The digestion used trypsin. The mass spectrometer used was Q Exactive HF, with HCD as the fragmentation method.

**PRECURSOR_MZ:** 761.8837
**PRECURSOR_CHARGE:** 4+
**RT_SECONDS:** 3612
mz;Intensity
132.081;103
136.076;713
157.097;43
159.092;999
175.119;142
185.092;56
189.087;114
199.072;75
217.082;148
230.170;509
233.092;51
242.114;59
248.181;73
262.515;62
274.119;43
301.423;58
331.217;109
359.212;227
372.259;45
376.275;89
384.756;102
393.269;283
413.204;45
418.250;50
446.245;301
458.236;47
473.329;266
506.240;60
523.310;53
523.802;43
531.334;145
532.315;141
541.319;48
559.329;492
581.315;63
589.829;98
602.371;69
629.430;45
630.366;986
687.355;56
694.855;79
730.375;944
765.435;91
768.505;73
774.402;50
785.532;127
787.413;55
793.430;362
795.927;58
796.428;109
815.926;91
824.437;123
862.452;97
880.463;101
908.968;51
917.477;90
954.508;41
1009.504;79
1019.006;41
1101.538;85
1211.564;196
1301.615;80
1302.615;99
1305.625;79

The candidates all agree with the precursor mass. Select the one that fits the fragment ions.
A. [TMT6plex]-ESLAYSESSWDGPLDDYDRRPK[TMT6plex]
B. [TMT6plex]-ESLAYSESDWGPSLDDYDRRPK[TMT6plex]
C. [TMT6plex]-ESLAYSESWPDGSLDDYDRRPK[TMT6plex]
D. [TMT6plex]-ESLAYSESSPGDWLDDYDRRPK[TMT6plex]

[TMT6plex]-ESLAYSESDWGPSLDDYDRRPK[TMT6plex], option B. b and y ions matched to peaks: 15 for A, 19 for B, 15 for C and 15 for D.

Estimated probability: 99%
Assignments:
376.275	y1
473.329	y2
629.430	y3
785.532	y4
393.269	y4 2+
262.515	y4 3+
532.315	y6 2+
589.829	y7 2+
795.927	y11 2+
824.437	y12 2+
917.477	y13 2+
359.212	b1
446.245	b2
559.329	b3
630.366	b4
793.430	b5
880.463	b6
1009.504	b7
1211.564	b9
768.505	y4-NH3
384.756	y4-NH3 2+
523.310	y6-H2O 2+
523.802	y6-NH3 2+
581.315	y7-NH3 2+
787.413	y11-NH3 2+
815.926	y12-NH3 2+
908.968	y13-NH3 2+
541.319	b3-H2O
862.452	b6-H2O
331.217	a1
418.250	a2
531.334	a3
602.371	a4
765.435	a5
157.097	PS-CO internal
185.092	PS internal
189.087	SE-CO internal
199.072	SE-H2O internal
217.082	SE internal
242.114	GPS internal
413.204	PSLD internal
136.076	immonium Y
159.092	immonium W
230.170	intact tag
796.428	y11 2+ M+1